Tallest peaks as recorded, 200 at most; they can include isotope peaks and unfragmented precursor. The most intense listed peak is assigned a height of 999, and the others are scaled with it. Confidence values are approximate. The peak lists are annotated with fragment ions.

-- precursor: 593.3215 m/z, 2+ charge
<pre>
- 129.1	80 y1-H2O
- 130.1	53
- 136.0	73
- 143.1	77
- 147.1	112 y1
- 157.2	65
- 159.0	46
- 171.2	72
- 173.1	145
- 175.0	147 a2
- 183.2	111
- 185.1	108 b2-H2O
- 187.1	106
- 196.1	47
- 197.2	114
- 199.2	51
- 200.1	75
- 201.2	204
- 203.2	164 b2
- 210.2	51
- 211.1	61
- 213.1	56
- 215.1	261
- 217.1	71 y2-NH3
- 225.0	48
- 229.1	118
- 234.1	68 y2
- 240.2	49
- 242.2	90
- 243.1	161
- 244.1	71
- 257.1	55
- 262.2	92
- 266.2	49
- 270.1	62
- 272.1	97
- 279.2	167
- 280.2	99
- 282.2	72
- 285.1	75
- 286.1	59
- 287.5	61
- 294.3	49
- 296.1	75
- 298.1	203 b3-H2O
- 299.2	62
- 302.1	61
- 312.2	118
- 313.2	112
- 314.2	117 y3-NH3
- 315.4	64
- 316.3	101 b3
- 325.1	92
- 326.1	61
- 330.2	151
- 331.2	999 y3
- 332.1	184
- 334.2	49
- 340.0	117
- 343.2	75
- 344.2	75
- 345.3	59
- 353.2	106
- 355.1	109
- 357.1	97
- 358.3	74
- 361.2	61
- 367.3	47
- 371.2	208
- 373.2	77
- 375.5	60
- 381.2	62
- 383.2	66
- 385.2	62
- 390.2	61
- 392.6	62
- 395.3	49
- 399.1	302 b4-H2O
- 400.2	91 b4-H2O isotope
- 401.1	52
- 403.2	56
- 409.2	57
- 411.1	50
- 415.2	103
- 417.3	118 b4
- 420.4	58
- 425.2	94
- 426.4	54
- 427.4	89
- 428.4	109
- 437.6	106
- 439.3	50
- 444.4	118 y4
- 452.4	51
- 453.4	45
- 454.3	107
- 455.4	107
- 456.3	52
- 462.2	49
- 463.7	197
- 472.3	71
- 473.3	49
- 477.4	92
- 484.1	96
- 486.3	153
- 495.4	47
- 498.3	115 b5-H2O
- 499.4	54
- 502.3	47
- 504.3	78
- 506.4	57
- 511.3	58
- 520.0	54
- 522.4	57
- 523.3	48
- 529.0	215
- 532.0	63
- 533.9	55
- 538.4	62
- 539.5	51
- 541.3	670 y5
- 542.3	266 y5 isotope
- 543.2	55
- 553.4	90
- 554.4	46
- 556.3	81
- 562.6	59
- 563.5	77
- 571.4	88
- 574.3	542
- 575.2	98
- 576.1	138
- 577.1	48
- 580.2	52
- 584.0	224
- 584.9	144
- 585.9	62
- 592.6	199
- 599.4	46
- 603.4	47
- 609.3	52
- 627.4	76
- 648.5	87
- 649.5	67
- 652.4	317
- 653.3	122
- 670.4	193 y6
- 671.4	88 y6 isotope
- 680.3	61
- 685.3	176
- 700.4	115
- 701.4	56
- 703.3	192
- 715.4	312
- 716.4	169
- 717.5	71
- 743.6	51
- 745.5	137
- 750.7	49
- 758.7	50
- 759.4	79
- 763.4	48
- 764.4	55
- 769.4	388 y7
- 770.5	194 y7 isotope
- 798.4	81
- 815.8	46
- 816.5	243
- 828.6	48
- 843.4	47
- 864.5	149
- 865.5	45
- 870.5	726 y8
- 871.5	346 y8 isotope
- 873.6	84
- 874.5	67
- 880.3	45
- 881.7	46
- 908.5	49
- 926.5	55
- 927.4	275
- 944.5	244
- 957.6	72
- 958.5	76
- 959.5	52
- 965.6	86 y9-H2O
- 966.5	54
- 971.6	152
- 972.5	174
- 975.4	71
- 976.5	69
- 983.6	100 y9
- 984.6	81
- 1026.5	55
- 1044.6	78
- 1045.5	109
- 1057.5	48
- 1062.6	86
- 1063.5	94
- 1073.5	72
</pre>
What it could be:
#1 DSLTVEPLPSK	99%
Modifications: none
Molecular formula: C52H88N12O19
Calculated monoisotopic mass: 1184.6289 Da
Share of listed intensity explained: 27%
Cleavages seen: 9 of 10
Measured neutral mass: 1184.628 Da

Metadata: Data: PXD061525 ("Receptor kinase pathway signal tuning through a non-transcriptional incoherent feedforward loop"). The material is from Arabidopsis thaliana. Conditions of this sample: treatment: CLE45 peptide; material: roots; dose: 20 nM; time: 3 h treatment; extract: anti-GFP immunoprecipitate, gel lane 15-250 kDa. The protease here was trypsin. The peptides were measured on Orbitrap Fusion. The fragment scans are low resolution (about ±0.5 m/z).